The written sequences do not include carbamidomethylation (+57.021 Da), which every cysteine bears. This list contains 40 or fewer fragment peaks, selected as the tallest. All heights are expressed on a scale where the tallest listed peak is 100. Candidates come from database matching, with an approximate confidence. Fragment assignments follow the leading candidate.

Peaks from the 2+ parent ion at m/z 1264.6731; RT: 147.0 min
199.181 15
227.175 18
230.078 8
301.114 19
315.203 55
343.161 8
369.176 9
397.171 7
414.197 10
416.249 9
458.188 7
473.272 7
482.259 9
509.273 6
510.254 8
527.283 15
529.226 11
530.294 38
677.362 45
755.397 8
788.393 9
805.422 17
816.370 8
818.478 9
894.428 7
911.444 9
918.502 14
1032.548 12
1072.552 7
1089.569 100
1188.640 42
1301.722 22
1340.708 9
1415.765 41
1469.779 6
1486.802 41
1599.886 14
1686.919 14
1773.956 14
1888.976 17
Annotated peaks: 199.181 is a2, 227.175 is b2, 230.078 is internal-ND, 301.114 is internal-AND, 315.203 is y3, 343.161 is internal-NDL, 414.197 is internal-LAND, 416.249 is y4, 458.188 is internal-NDLD, 473.272 is y5, 509.273 is b5-H2O, 510.254 is b5-NH3, 527.283 is b5, 530.294 is y6, 677.362 is y7, 755.397 is b7, 788.393 is y8-NH3, 805.422 is y8, 911.444 is b9-H2O, 918.502 is y9, 1032.548 is y10, 1072.552 is y11-NH3, 1089.569 is y11, 1188.640 is y12, 1301.722 is y13, 1340.708 is b13, 1415.765 is y14, 1469.779 is y15-NH3, 1486.802 is y15, 1599.886 is y16, 1686.919 is y17, 1773.956 is y18, 1888.976 is y19
Proposed peptide: LLANDLDSSLANLVGNLQFGGTPAK
Probability: 99%
Could also be: nothing close
Mods: none
Formula: C111H182N30O37
Theoretical neutral mass: 2527.3282 Da
Precursor error: +1.4 ppm
Bonds covered: 19 of 24
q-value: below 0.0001
Species: Dicentrarchus labrax

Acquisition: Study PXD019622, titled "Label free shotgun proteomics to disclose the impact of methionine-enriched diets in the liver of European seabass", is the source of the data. The sample was sourced from Dicentrarchus labrax. Proteins were subjected to digestion with trypsin. MS instrument: Q Exactive.